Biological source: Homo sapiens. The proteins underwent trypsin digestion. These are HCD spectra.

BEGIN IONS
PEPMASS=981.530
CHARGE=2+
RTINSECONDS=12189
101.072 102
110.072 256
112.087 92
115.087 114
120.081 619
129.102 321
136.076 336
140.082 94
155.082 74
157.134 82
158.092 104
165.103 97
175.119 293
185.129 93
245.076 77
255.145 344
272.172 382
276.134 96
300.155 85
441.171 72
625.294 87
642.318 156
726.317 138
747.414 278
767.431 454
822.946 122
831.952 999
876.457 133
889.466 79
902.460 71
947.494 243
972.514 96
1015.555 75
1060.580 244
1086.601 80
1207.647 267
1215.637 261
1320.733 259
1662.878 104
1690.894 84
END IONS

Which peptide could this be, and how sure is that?
IADEGRLFLAEFQSIPR (99%)

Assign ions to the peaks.
y14²⁺ at 831.952, immonium F at 120.081, y13²⁺ at 767.431, y2 at 272.172, y2-NH3 at 255.145, y1 at 175.119, y6 at 747.414, y10 at 1207.647, b11 at 1215.637, y11 at 1320.733, y9 at 1060.580, y8 at 947.494, b6 at 642.318, y7 at 876.457, y14-H2O²⁺ at 822.946, a15 at 1662.878, y1-NH3 at 158.092, immonium Q at 101.072, internal-FQ at 276.134, prec-H2O²⁺ at 972.514, b2 at 185.129, immonium R-NH3 at 112.087, b6-NH3 at 625.294, b3 at 300.155, b15 at 1690.894, a2 at 157.134, b10 at 1086.601, y15²⁺ at 889.466, internal-DE at 245.076, b9 at 1015.555

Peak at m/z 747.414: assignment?
Identity of m/z 747.414: y6 - the last 6 residues (FQSIPR), charge 1+.

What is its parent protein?
Receptor-type tyrosine-protein phosphatase C (PTPRC, P08575), residues 646 to 662.

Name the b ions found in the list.
b2, b3, b6, b9, b10, b11 and b15.